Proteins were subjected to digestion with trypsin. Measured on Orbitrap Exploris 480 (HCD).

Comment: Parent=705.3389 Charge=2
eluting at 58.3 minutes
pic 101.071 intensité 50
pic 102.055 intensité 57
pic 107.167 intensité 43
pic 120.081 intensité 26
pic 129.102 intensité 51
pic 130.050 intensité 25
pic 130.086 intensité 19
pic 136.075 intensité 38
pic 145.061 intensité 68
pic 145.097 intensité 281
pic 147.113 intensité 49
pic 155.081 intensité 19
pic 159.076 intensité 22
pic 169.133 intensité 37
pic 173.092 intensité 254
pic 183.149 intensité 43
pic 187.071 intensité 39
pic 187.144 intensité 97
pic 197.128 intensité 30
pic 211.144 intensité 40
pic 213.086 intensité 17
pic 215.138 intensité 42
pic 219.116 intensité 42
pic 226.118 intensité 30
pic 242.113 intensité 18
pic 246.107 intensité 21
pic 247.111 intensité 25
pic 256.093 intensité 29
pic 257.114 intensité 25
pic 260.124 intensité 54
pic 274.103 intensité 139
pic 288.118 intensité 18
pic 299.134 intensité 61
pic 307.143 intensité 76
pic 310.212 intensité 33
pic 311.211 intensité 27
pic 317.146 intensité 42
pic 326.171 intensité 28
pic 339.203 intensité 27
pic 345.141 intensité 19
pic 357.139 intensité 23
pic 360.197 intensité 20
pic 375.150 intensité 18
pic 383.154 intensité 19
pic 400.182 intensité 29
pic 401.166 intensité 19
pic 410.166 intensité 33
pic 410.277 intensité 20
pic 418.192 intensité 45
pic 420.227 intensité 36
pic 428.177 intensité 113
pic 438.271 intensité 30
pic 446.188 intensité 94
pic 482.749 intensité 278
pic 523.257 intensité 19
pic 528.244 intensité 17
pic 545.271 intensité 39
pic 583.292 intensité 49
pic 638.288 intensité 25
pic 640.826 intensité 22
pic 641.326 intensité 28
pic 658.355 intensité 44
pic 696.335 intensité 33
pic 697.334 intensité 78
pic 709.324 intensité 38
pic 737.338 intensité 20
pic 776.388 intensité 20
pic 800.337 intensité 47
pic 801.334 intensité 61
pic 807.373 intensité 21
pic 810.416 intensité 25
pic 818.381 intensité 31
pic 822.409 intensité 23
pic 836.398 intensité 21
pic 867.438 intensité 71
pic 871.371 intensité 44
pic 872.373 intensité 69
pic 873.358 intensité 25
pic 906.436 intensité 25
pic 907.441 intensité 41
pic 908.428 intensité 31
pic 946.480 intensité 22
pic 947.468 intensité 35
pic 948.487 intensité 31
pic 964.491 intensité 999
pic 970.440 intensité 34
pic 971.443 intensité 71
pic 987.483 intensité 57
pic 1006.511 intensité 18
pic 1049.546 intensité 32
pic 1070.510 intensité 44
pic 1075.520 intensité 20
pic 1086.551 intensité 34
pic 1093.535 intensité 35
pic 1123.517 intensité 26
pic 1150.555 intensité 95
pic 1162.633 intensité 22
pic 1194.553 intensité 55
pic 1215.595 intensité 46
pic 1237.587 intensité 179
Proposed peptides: {"TASGEPGLNYLC[Carbamidomethyl]K": "firm, 99%"}
Molecular formula: C60H96N16O21S
Theoretical neutral mass: 1408.6657 Da
Bonds covered: 11 of 12
Order not shown by the fragments: T1-A2
Identified fragments: 102.055: immonium E | 129.102: y1-H2O | 130.086: y1-NH3 | 136.075: immonium Y | 145.061: SG internal | 145.097: a2 | 147.113: y1 | 155.081: b2-H2O | 159.076: AS internal | 173.092: b2 | 187.071: GE internal | 242.113: b3-H2O | 256.093: SGE-H2O internal | 260.124: b3 | 274.103: SGE internal | 299.134: b4-H2O | 307.143: y2 | 317.146: b4 | 345.141: ASGE internal | 418.192: a5 | 420.227: y3 | 428.177: b5-H2O | 446.188: b5 | 482.749: y8++ | 545.271: PGLNY internal | 583.292: y4 | 658.355: PGLNYL internal | 696.335: parent-H2O++ | 697.334: y5 | 810.416: y6 | 867.438: y7 | 947.468: y8-NH3 | 964.491: y8 | 1075.520: y9-H2O | 1093.535: y9 | 1150.555: y10 | 1237.587: y11
Probably co-isolated: GAPIVVAGGYGM[Oxidation]GSR, charge 2, m/z 704.35; its peaks: 226.118: b3 | 339.203: b4 | 438.271: b5 | 800.337: y8 | 871.371: y9 | 970.440: y10